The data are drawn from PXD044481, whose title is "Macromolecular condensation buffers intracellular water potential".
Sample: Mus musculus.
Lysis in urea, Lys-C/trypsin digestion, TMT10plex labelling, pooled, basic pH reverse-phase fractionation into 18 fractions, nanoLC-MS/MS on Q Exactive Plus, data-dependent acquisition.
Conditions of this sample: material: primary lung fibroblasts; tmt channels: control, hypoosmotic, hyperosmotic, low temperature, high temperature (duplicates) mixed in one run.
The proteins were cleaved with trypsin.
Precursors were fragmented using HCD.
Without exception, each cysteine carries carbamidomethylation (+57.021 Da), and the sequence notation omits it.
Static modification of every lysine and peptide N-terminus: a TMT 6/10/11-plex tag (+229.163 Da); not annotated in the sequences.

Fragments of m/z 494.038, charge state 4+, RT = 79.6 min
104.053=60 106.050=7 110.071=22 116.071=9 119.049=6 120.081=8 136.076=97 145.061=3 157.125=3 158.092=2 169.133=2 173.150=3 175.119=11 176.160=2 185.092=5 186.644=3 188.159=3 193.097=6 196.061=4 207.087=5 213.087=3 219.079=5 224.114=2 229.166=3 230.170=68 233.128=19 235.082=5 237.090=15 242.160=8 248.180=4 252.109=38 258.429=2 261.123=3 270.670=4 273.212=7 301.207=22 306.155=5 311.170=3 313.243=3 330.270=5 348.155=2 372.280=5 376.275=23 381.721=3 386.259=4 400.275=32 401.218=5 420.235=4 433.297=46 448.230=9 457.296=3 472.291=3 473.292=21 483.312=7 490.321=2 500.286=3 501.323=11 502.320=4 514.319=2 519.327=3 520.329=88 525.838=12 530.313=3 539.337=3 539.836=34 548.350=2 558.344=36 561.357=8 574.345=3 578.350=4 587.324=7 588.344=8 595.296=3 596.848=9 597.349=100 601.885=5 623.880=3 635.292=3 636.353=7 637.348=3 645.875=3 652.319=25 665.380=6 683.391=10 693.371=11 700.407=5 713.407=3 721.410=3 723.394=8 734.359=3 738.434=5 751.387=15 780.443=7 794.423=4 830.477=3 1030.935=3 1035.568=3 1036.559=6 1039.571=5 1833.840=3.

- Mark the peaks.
  376.275 -> y1 +K; 433.297 -> y2 +G; 520.329 -> y3 +S; 683.391 -> y4 +Y; 780.443 -> y5 +P; 301.207 -> b1 +A; 400.275 -> b2 +V; 501.323 -> b3 +T; 558.344 -> b4 +G; 721.410 -> b5 +Y; 539.836 -> b6^2 +K; 597.349 -> b7^2 +D; 645.875 -> b8^2 +P; 502.320 -> y3-H2O; 665.380 -> y4-H2O; 381.721 -> y5-H2O^2; 483.312 -> b3-H2O; 588.344 -> b7-H2O^2; 273.212 -> a1; 372.280 -> a2; 145.061 -> internal SG; 185.092 -> internal DP-CO; 213.087 -> internal DP; 233.128 -> internal PY-CO; 261.123 -> internal PY; 348.155 -> internal PYS; 473.292 -> internal KD; 578.350 -> internal GYK; 636.353 -> internal YKD; 693.371 -> internal GYKD; 136.076 -> immonium Y; 230.170 -> cleaved tag

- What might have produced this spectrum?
  AVTGYKDPYSGK, confident, 99%

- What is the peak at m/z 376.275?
  The peak at m/z 376.275 is assigned to y1, which represents the last residue (K), charge 1+.

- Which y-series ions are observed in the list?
  y1, y2, y3, y4 and y5.